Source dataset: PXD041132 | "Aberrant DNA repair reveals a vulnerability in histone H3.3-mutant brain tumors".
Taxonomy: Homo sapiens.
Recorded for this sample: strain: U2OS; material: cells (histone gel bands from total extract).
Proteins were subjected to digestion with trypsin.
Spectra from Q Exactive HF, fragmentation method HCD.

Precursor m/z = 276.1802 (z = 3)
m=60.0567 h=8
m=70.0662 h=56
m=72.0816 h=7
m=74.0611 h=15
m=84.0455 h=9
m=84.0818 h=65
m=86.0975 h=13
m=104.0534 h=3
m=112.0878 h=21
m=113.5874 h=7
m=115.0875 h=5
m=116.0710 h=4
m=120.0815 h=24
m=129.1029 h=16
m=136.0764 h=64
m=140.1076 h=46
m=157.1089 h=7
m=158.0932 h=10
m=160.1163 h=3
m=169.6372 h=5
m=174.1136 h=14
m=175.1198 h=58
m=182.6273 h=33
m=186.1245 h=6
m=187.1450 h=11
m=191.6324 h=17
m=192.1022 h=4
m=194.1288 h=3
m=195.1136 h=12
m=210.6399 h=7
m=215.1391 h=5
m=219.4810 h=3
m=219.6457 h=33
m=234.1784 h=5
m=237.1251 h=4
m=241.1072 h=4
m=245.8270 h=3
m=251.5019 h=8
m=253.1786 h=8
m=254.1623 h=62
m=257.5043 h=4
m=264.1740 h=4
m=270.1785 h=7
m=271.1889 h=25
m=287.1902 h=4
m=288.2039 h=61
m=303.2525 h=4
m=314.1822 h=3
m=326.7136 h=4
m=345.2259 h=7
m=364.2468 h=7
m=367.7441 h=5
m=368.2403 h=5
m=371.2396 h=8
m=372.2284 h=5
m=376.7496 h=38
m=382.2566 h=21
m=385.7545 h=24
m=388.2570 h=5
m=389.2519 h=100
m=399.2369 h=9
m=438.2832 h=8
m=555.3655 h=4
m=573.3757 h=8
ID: RTLPAIR [55%]
Precursor neutral mass: 825.519 Da
Peak identities: P immonium 70.0662; T immonium 74.0611; L/I immonium 86.0975; R-NH3 immonium 112.0878; y1-H2O 157.1089; y1-NH3 158.0932; y1 175.1198; b3 2+ 186.1245; p-H2O 3+ 270.1785; y2 288.2039; b6 2+ 326.7136; b3 371.2396; y4-H2O 438.2832